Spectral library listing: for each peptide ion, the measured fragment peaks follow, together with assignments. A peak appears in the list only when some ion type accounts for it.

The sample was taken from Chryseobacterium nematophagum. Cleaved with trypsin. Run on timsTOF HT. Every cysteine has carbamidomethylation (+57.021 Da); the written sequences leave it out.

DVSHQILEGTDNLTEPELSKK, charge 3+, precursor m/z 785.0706
2353.191 <100>[p] 701.418 <17>[y6]
931.510 <13>[y8] 1422.687 <9>[b13]
680.336 <9>[b6] 793.420 <7>[b7]
922.463 <7>[b8] 2139.088 <5>[y19]
830.464 <5>[y7] 567.253 <4>[b5]
1523.742 <3>[b14] 655.305 <3>[b12^2+]
2052.057 <3>[y18] 1786.941 <2>[y16]
1273.665 <2>[y11] 979.487 <2>[b9]
1291.587 <2>[b12-H2O] 1195.564 <2>[b11]
893.970 <2>[y16^2+] 837.430 <2>[y15^2+]
Certainty: 99%

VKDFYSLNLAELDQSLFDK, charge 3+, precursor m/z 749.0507
852.411 <100>[y7] 1094.538 <63>[y9]
967.486 <59>[b8] 1165.575 <29>[y10]
609.323 <24>[y5] 965.496 <20>[y8]
737.381 <17>[y6] 740.365 <15>[b6]
853.437 <15>[b7] 1080.574 <14>[b9]
653.329 <11>[b5] 522.296 <10>[y4]
1151.600 <8>[b10] 583.294 <8>[y10^2+]
540.790 <8>[b9^2+] 576.309 <7>[b10^2+]
483.246 <6>[y8^2+] 409.209 <6>[y3]
743.051 <5>[p-H2O^3+] 1723.838 <5>[b15]
Certainty: 99%

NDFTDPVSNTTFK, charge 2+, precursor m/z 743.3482
893.475 <100>[y8] 1109.547 <37>[y10]
1008.501 <36>[y9] 377.145 <21>[b3]
1256.614 <16>[y11] 697.352 <16>[y6]
593.222 <10>[b5] 478.194 <8>[b4]
796.422 <6>[y7] 575.211 <6>[b5-H2O]
610.318 <6>[y5] 496.275 <4>[y4]
734.342 <4>[p-H2O^2+] 875.460 <4>[y8-H2O]
1091.539 <4>[y10-H2O] 460.185 <3>[b4-H2O]
461.167 <3>[b4-NH3] 576.196 <3>[b5-NH3]
789.342 <2>[b7] 479.180 <2>[internal DFTD]
230.077 <2>[b2] 876.444 <2>[y8-NH3]
395.228 <2>[y3] 600.299 <2>[internal PVSNTT]
677.322 <2>[y12-H2O^2+] 771.324 <2>[b7-H2O]
Certainty: 99%

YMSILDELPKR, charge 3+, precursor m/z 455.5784
870.505 <100>[y7] 757.421 <79>[y6]
642.393 <59>[y5] 513.353 <27>[y4]
400.270 <25>[y3] 1070.618 <25>[y9]
853.480 <9>[y7-NH3] 267.117 <8>[a2]
383.241 <7>[y3-NH3] 358.160 <6>[internal LDE]
983.598 <5>[y8] 382.143 <5>[b3]
332.165 <4>[internal MSI]
Certainty: 99%